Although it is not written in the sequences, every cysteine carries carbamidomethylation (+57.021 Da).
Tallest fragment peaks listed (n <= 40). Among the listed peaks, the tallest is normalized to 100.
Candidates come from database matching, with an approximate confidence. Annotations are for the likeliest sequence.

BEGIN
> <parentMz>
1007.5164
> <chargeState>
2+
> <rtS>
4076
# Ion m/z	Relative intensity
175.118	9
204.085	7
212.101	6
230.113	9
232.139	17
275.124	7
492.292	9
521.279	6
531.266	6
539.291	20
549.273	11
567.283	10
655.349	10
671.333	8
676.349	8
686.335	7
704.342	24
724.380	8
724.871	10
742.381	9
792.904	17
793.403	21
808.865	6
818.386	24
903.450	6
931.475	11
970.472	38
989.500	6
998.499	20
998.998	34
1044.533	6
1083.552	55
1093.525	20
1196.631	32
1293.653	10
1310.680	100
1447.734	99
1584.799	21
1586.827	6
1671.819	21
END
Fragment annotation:
175.118  y1
212.101  b3-H2O
230.113  b3
232.139  y2
275.124  internal HH
492.292  y4
539.291  a6
549.273  b6-H2O
567.283  b6
655.349  y5
671.333  b13-H2O++
676.349  a7
686.335  b7-H2O
704.342  b7
724.380  y12++
742.381  y6
792.904  y13++
793.403  y13++ iso1
818.386  b8
931.475  b9
970.472  y8
998.499  p-H2O++
998.998  p-NH3++
1044.533  b10
1083.552  y9
1196.631  y10
1293.653  y11-NH3
1310.680  y11
1447.734  y12
1584.799  y13
1671.819  y14
Candidate sequences:
* GATLSHHNILNNSYFIGR (confidence 0.99)
Chemical formula: C89H136N28O26; Bonds covered: 13 of 17; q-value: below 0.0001; Observed mass: 2013.018 Da; Residues whose order the peaks leave open: G1-T3, F15-I16

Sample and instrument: Taxon: Mytilus edulis. Recorded for this sample: material: digestive gland mitochondria; extract: phosphoprotein enrichment; treatment: hypoxia-reoxygenation (10 min anoxia, 15 min reoxygenation). Cleaved with trypsin. Instrument used: Q Exactive.